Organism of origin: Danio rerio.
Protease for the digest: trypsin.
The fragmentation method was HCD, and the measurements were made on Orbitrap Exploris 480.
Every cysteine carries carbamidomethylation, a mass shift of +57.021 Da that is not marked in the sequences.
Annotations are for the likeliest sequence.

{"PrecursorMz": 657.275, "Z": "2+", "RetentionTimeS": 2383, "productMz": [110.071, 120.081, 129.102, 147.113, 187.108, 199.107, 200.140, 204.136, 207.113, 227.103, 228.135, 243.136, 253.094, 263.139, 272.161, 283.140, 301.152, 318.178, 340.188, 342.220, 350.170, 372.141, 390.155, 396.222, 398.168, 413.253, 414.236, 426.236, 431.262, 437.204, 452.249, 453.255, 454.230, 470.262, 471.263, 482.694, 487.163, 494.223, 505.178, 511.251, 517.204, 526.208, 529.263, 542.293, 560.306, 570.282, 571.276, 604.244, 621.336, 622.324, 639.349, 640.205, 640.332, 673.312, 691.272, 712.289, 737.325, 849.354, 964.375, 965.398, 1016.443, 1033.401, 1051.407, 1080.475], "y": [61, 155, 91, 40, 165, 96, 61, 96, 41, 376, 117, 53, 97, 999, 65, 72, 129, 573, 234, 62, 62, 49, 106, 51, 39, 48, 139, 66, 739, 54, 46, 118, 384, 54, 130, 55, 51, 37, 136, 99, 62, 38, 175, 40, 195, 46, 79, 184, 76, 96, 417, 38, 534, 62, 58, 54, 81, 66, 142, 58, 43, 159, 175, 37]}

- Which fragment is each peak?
  263.14 y2 +PF, 350.17 y3 +S, 253.09 b2 +DH, 390.16 b3 +H, 505.18 b4 +D, 604.24 b5 +V, 691.27 b6 +S, 849.35 b8 +GT, 964.38 b9 +D, 482.69 b9 2+, 1051.41 b10 +S, 526.21 b10 2+, 372.14 b3-H2O, 487.16 b4-H2O, 1033.40 b10-H2O, 517.20 b10-H2O 2+, 110.07 Imm-H, 120.08 Imm-F

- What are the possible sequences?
  DHHDVSGTDSPF (prob. 0.99)

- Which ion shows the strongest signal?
  That's y2 at m/z 263.139, in other words the last 2 residues (PF), charge 1+.

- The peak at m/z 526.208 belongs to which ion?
  Identity of m/z 526.208: b10 2+ - the first 10 residues (DHHDVSGTDS), charge 2+.

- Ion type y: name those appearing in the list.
  y2 and y3.

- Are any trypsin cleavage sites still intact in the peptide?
  The peptide contains none.